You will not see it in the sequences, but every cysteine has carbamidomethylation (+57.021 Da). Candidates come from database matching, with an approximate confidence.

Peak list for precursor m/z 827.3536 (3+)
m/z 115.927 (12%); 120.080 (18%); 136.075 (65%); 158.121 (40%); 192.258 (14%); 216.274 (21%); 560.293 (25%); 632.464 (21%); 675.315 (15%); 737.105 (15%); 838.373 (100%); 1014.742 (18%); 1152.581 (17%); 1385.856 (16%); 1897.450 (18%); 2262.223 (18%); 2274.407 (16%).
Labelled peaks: [(560.29, "y4"), (675.32, "y5"), (838.37, "y6"), (120.08, "imm(F)"), (136.08, "imm(Y)")]
Proposed peptides:
1. GMDSGFAGGEDEIYNVYDQAWR	uncertain, 60%

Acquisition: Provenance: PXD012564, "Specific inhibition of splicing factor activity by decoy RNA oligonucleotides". Species sampled: Homo sapiens. Sample conditions: strain: HEK293; material: nuclear extract; extract: biotinylated RNA oligonucleotide pull-down. Proteolysis was carried out with trypsin. MS used: Q Exactive. Note that fragments of known charge are reported as if singly charged.